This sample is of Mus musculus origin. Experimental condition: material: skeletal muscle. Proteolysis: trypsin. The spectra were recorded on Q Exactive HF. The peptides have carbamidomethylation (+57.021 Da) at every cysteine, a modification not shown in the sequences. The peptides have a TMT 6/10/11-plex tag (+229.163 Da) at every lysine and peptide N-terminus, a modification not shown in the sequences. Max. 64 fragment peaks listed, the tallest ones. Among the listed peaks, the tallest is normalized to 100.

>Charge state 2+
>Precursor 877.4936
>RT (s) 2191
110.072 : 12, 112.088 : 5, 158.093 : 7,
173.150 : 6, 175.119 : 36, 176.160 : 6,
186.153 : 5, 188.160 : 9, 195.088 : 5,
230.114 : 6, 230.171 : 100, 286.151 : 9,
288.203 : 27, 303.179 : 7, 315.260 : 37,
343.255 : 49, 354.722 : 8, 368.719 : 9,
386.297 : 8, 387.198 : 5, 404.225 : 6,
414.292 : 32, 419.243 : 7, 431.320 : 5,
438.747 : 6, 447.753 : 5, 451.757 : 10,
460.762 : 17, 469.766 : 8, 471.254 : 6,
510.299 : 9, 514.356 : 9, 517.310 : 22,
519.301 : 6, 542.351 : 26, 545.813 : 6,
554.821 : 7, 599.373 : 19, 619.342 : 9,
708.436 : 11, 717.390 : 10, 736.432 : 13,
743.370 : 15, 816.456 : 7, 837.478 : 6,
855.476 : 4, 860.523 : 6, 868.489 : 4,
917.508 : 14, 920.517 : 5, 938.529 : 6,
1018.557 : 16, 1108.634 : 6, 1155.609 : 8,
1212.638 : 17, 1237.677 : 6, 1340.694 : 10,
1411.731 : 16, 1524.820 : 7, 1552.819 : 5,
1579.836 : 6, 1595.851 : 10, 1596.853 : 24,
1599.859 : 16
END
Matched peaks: y1 (175.119), y2 (303.179), y3 (404.225), y4 (517.310), y6 (717.390), y7 (816.456), y8 (917.508), y9 (1018.557), y10 (1155.609), y11 (1212.638), y12 (1340.694), y13 (1411.731), b1 (343.255), b2 (414.292), b3 (542.351), b4 (599.373), b5 (736.432), b6 (837.478), b7 (938.529), b7^2 (469.766), b8^2 (519.301), b9 (1108.634), b9^2 (554.821), b10 (1237.677), b10^2 (619.342), y1-17 (158.093), y2-17 (286.151), y3-17 (387.198), b7-18 (920.517), b7-18^2 (460.762), b8-18^2 (510.299), b9-18^2 (545.813), a1 (315.260), a2 (386.297), a3 (514.356), a5 (708.436), p-18^2 (868.489), internal GH (195.088), internal TQ (230.114), imm. H (110.072), imm. R-17 (112.088), intact tag (230.171)
Proposed sequence: LAQGHTTVAELTQR
Estimated probability: 0.99
Runners-up: none close
Modified residues: only the fixed ones | Chemical formula: C72[13C]4H129N22[15N]O24 | Monoisotopic mass: 1752.9685 Da | Precursor mass error: +2.3 ppm | Share of listed intensity explained: 75% | Cleavages seen: 13 of 13 | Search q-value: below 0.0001 | Measured neutral mass: 1752.973 Da | Residues the ladder does not order: none